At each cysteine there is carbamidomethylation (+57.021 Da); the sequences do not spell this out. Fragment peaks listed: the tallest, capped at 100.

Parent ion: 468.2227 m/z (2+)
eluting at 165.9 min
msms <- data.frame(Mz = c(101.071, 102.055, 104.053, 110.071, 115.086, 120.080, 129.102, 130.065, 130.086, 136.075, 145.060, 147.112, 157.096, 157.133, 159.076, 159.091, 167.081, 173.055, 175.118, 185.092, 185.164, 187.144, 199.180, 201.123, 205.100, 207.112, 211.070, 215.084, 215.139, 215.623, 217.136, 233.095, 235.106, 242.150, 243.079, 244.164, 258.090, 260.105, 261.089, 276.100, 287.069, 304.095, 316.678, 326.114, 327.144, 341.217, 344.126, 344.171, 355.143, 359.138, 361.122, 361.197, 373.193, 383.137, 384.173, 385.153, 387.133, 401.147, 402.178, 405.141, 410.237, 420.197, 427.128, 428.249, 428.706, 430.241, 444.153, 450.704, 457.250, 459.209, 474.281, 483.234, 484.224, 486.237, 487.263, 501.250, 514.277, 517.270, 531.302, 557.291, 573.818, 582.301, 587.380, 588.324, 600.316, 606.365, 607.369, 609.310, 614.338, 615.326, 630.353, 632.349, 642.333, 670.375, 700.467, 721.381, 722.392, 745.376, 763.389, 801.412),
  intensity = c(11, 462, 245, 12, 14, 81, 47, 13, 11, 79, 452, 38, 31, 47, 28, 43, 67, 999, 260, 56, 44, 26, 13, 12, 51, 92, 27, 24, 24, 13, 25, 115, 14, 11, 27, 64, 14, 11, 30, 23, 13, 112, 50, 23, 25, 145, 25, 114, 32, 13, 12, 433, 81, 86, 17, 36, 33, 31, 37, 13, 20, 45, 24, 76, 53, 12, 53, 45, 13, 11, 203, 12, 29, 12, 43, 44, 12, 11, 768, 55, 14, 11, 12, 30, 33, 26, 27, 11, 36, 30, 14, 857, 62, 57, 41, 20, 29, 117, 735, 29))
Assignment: [+43.0058]-EMTGIWR - fair; else [+43.0058]-EMTGLWR - speculative
Leucine and isoleucine cannot be told apart here.
Neutral mass: 934.431 Da
Peaks accounted for for the leading candidate: 102.055 (Imm-E), 104.053 (Imm-M), 145.060 (a1), 159.076 (internal TG), 159.091 (Imm-W), 173.055 (b1), 175.118 (y1), 205.100 (internal MT-CO), 215.084 (internal MT-H2O), 233.095 (internal MT), 276.100 (a2), 304.095 (b2), 316.678 (y5^2), 344.171 (y2-NH3), 361.197 (y2), 373.193 (y6-H2O^2), 387.133 (b3-H2O), 405.141 (b3), 444.153 (b4-H2O), 457.250 (y3-NH3), 474.281 (y3), 514.277 (y4-NH3), 531.302 (y4), 614.338 (y5-H2O), 615.326 (y5-NH3), 632.349 (y5), 745.376 (y6-H2O), 763.389 (y6)

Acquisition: This sample is of Homo sapiens origin. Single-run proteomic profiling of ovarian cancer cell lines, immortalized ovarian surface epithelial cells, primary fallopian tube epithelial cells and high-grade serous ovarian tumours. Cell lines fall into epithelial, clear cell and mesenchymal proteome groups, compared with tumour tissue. Recorded for this sample: material: cell line; strain: 59M. Digestion was done with trypsin. Fragment ions were generated by HCD.